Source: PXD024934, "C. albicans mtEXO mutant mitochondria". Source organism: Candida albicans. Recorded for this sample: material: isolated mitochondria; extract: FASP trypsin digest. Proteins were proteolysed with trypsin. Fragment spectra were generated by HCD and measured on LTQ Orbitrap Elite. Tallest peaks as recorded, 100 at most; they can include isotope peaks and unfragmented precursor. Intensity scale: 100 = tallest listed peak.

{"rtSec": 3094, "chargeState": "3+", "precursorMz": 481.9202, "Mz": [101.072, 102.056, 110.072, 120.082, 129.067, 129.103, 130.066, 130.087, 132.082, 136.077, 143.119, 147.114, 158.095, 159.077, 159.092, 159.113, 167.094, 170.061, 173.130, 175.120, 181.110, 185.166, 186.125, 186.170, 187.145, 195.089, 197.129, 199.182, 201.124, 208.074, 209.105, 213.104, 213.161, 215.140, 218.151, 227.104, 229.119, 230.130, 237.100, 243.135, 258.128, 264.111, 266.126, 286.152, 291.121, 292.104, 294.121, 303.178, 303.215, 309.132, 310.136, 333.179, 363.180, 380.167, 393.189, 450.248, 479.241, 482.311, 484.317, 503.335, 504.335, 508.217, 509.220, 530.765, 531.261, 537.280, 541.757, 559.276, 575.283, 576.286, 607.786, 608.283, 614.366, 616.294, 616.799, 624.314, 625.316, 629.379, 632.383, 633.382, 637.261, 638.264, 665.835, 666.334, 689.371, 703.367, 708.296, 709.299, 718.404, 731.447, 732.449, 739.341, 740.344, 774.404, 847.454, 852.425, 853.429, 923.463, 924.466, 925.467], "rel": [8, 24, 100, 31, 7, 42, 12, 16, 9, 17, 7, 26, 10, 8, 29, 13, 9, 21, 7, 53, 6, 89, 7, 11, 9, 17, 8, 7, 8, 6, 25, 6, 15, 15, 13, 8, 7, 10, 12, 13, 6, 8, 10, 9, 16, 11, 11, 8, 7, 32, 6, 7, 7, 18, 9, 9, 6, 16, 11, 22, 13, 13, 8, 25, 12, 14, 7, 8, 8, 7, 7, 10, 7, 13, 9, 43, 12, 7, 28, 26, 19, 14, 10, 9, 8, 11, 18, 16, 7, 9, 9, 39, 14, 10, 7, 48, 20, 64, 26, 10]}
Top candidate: LVNGHALDSSFQR
Estimated probability: 99%
Modified residues: none
Monoisotopic mass: 1442.7266 Da
Mass error: +8.4 ppm
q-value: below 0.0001
Annotation:
- 101.072: imm. Q
- 110.072: imm. H
- 120.082: imm. F
- 158.095: y1-NH3
- 167.094: internal-GH-CO
- 175.120: y1
- 181.110: internal-HA-CO
- 185.166: a2
- 186.170: a2+i
- 195.089: internal-GH
- 201.124: internal-LD-CO
- 209.105: internal-HA
- 213.161: b2
- 229.119: internal-LD
- 266.126: internal-GHA
- 286.152: y2-NH3
- 303.178: y2
- 309.132: internal-NGH
- 310.136: internal-NGH+i
- 380.167: internal-NGHA
- 450.248: y3
- 530.765: y9^2
- 537.280: y4
- 559.276: y10^2
- 607.786: y11-NH3^2
- 608.283: y11-NH3^2+i
- 616.294: y11^2
- 616.799: y11^2+i
- 624.314: y5
- 625.316: y5+i
- 665.835: y12^2
- 666.334: y12^2+i
- 739.341: y6
- 740.344: y6+i
- 852.425: y7
- 853.429: y7+i
- 923.463: y8
- 924.466: y8+i
- 925.467: y8+2i